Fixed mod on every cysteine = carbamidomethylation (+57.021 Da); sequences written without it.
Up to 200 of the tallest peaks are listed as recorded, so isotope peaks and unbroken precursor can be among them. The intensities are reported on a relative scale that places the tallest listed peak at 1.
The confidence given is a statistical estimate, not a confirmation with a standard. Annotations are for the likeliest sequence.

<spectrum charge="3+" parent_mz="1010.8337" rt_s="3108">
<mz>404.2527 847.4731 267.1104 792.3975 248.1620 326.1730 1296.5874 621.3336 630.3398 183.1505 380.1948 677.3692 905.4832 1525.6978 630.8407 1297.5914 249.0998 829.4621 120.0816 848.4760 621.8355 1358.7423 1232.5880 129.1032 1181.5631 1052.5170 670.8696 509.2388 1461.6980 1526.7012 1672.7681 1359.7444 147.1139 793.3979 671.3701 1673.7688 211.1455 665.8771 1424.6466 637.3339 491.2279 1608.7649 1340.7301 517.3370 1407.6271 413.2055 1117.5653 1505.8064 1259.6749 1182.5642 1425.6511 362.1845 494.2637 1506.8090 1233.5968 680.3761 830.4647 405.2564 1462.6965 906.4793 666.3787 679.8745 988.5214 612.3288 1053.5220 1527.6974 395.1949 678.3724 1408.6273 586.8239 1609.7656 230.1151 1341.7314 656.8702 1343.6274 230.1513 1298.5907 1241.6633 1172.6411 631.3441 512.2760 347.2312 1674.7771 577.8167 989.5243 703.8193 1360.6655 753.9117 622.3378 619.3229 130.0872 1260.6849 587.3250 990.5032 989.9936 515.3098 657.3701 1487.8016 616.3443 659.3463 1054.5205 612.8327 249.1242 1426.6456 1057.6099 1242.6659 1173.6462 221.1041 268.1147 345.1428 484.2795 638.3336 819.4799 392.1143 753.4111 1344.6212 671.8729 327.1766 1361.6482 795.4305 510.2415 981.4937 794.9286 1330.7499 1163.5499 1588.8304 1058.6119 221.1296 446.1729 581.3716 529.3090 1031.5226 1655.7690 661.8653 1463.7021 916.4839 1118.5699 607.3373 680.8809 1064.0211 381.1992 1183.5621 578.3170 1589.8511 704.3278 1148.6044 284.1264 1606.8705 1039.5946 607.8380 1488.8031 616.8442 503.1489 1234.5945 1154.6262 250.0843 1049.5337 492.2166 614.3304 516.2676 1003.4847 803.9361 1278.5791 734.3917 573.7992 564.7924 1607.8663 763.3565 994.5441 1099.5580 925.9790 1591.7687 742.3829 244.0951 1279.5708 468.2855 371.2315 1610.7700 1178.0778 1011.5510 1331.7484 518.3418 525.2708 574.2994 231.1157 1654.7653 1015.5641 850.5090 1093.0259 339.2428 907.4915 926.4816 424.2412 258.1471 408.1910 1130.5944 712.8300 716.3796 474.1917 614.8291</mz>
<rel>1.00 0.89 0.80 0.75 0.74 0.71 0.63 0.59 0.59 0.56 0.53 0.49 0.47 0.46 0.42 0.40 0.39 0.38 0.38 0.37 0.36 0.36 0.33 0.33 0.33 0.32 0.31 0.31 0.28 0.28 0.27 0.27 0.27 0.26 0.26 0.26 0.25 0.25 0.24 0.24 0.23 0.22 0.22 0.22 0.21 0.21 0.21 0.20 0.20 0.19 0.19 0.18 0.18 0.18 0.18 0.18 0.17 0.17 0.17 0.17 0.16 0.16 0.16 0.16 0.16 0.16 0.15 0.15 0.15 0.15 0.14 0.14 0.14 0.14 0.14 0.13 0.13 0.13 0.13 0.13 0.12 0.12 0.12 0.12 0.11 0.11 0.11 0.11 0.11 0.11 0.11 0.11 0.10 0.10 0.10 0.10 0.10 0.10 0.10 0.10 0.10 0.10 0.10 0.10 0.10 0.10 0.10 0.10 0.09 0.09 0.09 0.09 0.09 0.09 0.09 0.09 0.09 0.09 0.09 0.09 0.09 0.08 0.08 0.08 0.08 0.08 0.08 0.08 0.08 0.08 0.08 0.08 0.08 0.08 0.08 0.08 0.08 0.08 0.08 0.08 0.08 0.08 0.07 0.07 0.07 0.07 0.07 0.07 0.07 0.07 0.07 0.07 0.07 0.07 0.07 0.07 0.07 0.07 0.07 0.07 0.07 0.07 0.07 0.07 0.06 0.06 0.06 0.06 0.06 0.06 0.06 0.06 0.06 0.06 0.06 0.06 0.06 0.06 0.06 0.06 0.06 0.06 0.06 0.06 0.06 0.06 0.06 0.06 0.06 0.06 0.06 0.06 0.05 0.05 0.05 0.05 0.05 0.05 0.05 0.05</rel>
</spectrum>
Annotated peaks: y1 at 147.1139 | y2 at 248.1620 | y3 at 347.2312 | y4 at 404.2527 | y5 at 517.3370 | y6 at 677.3692 | y7 at 792.3975 | y8 at 905.4832 | y9 at 1052.5170 | y10 at 1181.5631 | y11 at 1296.5874 | y12 at 1424.6466 | y12++ at 712.8300 | y13 at 1525.6978 | y13++ at 763.3565 | y14 at 1672.7681 | b2 at 267.1104 | b3 at 380.1948 | b4 at 509.2388 | b5 at 637.3339 | b6 at 734.3917 | b7 at 847.4731 | b7++ at 424.2412 | b9 at 1057.6099 | b9++ at 529.3090 | b10 at 1172.6411 | b10++ at 586.8239 | b11 at 1259.6749 | b11++ at 630.3398 | b12 at 1358.7423 | b12++ at 679.8745 | b13 at 1505.8064 | b13++ at 753.4111 | b14 at 1606.8705 | b14++ at 803.9361 | b17++ at 989.9936 | y1-H2O at 129.1032 | y1-NH3 at 130.0872 | y2-H2O at 230.1513 | y9-CH4SO at 988.5214 | y10-CH4SO at 1117.5653 | y10-H2O at 1163.5499 | y11-CH4SO at 1232.5880 | y11-H2O at 1278.5791 | y12-NH3 at 1407.6271 | y12-H2O++ at 703.8193 | y13-CH4SO at 1461.6980 | y14-CH4SO at 1608.7649 | y14-H2O at 1654.7653 | b2-H2O at 249.0998 | b3-H2O at 362.1845 | b4-H2O at 491.2279 | b5-H2O at 619.3229 | b6-H2O at 716.3796 | b7-H2O at 829.4621 | b9-H2O at 1039.5946 | b10-H2O at 1154.6262 | b10-H2O++ at 577.8167 | b11-H2O at 1241.6633 | b11-H2O++ at 621.3336 | b12-H2O at 1340.7301 | b12-H2O++ at 670.8696 | b13-H2O at 1487.8016 | b14-H2O++ at 794.9286 | b17-NH3++ at 981.4937 | a7 at 819.4799 | a12 at 1330.7499 | int(PI-CO) at 183.1505 | int(PI) at 211.1455 | int(FT-CO) at 221.1296 | int(TQ) at 230.1151 | int(FT-H2O) at 231.1157 | int(QD) at 244.0951 | int(FT) at 249.1242 | int(EK) at 258.1471 | int(PID) at 326.1730 | int(KPI) at 339.2428 | int(TQD) at 345.1428 | int(LEK) at 371.2315 | int(DEM(+15.99)) at 392.1143 | int(PIDS) at 413.2055 | int(DCIG) at 446.1729 | int(LEKP) at 468.2855 | int(PIDSV) at 512.2760 | int(PIDSVF) at 659.3463 | imm. F at 120.0816 | b2 isotope at 268.1147 | int(PID) isotope at 327.1766 | b3 isotope at 381.1992 | y4 isotope at 405.2564 | b4 isotope at 510.2415 | y5 isotope at 518.3418 | b10-H2O++ isotope at 578.3170 | b10++ isotope at 587.3250 | b11-H2O++ isotope at 621.8355 | b11-H2O++ 2nd isotope at 622.3378 | b11++ isotope at 630.8407 | b11++ 2nd isotope at 631.3441 | b5 isotope at 638.3336 | b12-H2O++ isotope at 671.3701 | b12-H2O++ 2nd isotope at 671.8729 | y6 isotope at 678.3724 | b12++ isotope at 680.3761 | b12++ 2nd isotope at 680.8809 | b13++ isotope at 753.9117 | y7 isotope at 793.3979 | b14-H2O++ isotope at 795.4305 | b7-H2O isotope at 830.4647 | b7 isotope at 848.4760 | y8 isotope at 906.4793 | y9-CH4SO isotope at 989.5243 | b17++ isotope at 990.5032 | y9 isotope at 1053.5220 | y9 2nd isotope at 1054.5205 | b9 isotope at 1058.6119 | y10-CH4SO isotope at 1118.5699 | b10 isotope at 1173.6462 | y10 isotope at 1182.5642 | y10 2nd isotope at 1183.5621 | y11-CH4SO isotope at 1233.5968 | y11-CH4SO 2nd isotope at 1234.5945 | b11-H2O isotope at 1242.6659 | b11 isotope at 1260.6849 | y11 isotope at 1297.5914 | y11 2nd isotope at 1298.5907 | a12 isotope at 1331.7484 | b12-H2O isotope at 1341.7314 | b12 isotope at 1359.7444 | y12-NH3 isotope at 1408.6273 | y12 isotope at 1425.6511 | y12 2nd isotope at 1426.6456 | y13-CH4SO isotope at 1462.6965 | y13-CH4SO 2nd isotope at 1463.7021 | b13-H2O isotope at 1488.8031 | b13 isotope at 1506.8090 | y13 isotope at 1526.7012 | y13 2nd isotope at 1527.6974 | b14 isotope at 1607.8663 | y14-CH4SO isotope at 1609.7656 | y14-CH4SO 2nd isotope at 1610.7700 | y14-H2O isotope at 1655.7690 | y14 isotope at 1673.7688 | y14 2nd isotope at 1674.7771
Peptide: EHLEKPIPIDSVFTQDEM(+15.99)IDCIGVTK 99%
Modified residues: oxidation on M18
Molecular formula: C132H212N32O45S2
Calculated monoisotopic mass: 3029.4726 Da
Precursor error: +2.2 ppm
Backbone bonds with an ion: 23 of 25
Protein: 60S ribosomal protein L3 (LOC113506956, A0A7E5WYP5)
Location: 199-224
Organism: Trichoplusia ni
Residues whose order the peaks leave open: E1-H2, P8-I9

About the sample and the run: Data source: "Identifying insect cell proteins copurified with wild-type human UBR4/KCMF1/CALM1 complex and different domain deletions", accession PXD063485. The analysed material came from Trichoplusia ni. Recorded for this sample: strain: High Five cells; material: purified recombinant human UBR4/KCMF1/CALM1 complex with copurified insect proteins; extract: HisTrap affinity and size-exclusion purification. Digestion: trypsin. Acquired on Orbitrap Exploris 480 with HCD.